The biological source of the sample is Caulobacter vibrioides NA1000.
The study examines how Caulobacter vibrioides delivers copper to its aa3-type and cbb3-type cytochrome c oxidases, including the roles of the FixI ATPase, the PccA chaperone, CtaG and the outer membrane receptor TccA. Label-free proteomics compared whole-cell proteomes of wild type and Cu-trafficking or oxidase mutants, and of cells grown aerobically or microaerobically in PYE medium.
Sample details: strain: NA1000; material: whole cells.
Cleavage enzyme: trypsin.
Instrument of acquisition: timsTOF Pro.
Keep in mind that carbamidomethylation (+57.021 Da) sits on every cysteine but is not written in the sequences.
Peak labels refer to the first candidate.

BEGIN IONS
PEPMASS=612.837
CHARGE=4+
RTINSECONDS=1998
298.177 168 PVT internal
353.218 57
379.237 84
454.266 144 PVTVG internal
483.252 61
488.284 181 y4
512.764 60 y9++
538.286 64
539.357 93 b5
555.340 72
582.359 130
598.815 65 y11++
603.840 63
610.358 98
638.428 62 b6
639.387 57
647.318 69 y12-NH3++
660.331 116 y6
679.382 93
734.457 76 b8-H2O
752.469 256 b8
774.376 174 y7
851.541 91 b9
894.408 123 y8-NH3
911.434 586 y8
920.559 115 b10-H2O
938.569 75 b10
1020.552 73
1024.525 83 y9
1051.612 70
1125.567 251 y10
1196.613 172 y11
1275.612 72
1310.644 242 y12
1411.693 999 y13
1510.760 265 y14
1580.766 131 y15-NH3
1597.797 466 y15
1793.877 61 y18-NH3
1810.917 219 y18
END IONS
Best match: LKPVTVGGVSVTNATLHNGDEIAR
Conf.: firm
Also possible: none found
Chemical formula: C105H178N32O35
Monoisotopic mass: 2447.3132 Da
Cleavages seen: 14 of 23
Taxon: Caulobacter vibrioides
Order not shown by the fragments: L1-T5, G19-D20, E21-R24